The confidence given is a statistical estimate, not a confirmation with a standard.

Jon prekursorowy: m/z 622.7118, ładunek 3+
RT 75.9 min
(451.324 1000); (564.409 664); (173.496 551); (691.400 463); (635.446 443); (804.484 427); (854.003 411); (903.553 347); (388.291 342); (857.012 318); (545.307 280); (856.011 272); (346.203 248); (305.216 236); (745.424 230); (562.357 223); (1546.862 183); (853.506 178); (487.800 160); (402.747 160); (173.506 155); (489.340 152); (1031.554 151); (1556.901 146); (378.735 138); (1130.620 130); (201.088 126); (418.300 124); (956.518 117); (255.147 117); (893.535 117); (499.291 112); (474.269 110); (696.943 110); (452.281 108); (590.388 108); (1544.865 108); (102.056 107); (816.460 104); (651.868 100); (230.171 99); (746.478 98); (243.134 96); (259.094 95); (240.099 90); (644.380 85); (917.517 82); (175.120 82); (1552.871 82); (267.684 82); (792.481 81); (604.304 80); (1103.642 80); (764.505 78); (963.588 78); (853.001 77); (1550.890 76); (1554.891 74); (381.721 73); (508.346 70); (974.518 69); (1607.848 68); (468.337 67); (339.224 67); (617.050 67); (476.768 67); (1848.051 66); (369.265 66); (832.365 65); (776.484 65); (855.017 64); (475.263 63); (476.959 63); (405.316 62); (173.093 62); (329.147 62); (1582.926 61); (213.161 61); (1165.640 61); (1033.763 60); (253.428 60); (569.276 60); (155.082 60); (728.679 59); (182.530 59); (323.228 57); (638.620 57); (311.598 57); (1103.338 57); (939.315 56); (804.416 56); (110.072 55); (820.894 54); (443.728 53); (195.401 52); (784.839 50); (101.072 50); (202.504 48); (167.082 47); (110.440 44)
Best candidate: K(tmtpro)EELVAEQALK(tmtpro) (0.90); or K(tmtpro)EELVAEQAIK(tmtpro) (0.05)
PTMs: a TMTpro tag on K1 and a TMTpro tag on K11
Elemental formula: C71[13C]14H146N16[15N]4O25
Mass error: +0.9 ppm
Intensity explained: 38%
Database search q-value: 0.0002
Neutral mass: 1865.114 Da
Peaks accounted for, assuming the first:
m/z 101.072: immonium Q
m/z 102.056: immonium E
m/z 305.216: cleaved tag
m/z 329.147: internal AEQ
m/z 346.203: b3^2
m/z 402.747: b4^2
m/z 405.316: a1
m/z 451.324: y1
m/z 452.281: b5^2
m/z 487.800: b6^2
m/z 562.357: b2
m/z 564.409: y2
m/z 635.446: y3
m/z 644.380: y9-NH3^2
m/z 651.868: b9^2
m/z 691.400: b3
m/z 746.478: y4-NH3
m/z 804.484: b4
m/z 903.553: b5
m/z 963.588: y6
m/z 1103.642: b7

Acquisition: organism=Mus musculus. Cleavage enzyme: trypsin. MS instrument: Orbitrap Fusion | fragmentation: HCD.